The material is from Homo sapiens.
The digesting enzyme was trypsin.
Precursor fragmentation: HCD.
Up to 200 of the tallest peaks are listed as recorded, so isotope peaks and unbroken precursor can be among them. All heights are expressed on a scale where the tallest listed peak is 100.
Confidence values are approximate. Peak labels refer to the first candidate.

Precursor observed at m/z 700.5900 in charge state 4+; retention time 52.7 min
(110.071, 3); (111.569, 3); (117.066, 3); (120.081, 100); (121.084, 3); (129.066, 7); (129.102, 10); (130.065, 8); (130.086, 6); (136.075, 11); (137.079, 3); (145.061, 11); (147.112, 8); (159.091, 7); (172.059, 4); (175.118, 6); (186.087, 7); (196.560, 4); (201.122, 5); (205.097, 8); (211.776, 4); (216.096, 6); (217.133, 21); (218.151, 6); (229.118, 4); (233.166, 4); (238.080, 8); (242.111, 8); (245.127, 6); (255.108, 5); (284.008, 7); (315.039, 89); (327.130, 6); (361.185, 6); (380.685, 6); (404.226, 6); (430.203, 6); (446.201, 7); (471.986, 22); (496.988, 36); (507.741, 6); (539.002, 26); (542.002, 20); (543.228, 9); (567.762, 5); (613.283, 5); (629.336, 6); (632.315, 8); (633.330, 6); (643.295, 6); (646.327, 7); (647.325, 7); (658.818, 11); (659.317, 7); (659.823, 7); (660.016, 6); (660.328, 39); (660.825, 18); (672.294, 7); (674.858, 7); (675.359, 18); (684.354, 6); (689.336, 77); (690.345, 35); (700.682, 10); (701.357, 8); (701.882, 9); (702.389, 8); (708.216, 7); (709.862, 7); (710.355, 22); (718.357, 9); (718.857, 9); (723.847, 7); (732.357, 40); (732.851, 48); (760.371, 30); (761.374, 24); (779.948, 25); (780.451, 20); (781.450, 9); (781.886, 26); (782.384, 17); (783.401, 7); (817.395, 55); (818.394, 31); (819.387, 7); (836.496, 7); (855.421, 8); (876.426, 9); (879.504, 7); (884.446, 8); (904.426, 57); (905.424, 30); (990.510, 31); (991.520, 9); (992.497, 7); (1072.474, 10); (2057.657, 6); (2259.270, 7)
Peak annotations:
117.066,a(2)
120.081,imm(F)
121.084,imm(F) 13C
129.066,int GA
129.102,y(1)-H2O
130.086,y(1)-NH3
145.061,b(2)
147.112,y(1)
159.091,imm(W)
186.087,int GQ
201.122,y(2)-NH3
205.097,int FG
216.096,int QS
217.133,int PF-CO
218.151,y(2)
242.111,b(3)
245.127,int PF
327.130,int PDN
361.185,int NFV
380.685,y(7)²⁺
404.226,y(3)
430.203,int PFGQ
446.201,b(5)
507.741,y(10)-H2O²⁺
632.315,y(5)
658.818,b(12)²⁺
659.317,b(12)²⁺ 13C
659.823,b(12)²⁺ 13C2
672.294,y(6)-NH3
689.336,y(6)
690.345,y(6) 13C
723.847,b(13)-NH3²⁺
732.357,b(13)²⁺
732.851,y(14)-H2O²⁺
760.371,y(7)
761.374,y(7) 13C
781.886,b(14)²⁺
782.384,b(14)²⁺ 13C
817.395,y(8)
818.394,y(8) 13C
855.421,b(15)²⁺
904.426,y(9)
905.424,y(9) 13C
990.510,b(9)
991.520,b(9) 13C
1072.474,y(11)-NH3
Candidate sequences: {"SGPFGQIFRPDNFVFGQSGAGNNWAK at M+1": "strong, 90%"}
PTMs: none | Monoisotopic mass: 2797.3361 Da | Bond coverage: 16 of 25 | Measured neutral mass: 2798.331 Da (M+1 peak) | Stretches of unproven order: S1-G2, F4-G5, Q6-R9, P10-N12, G16-Q17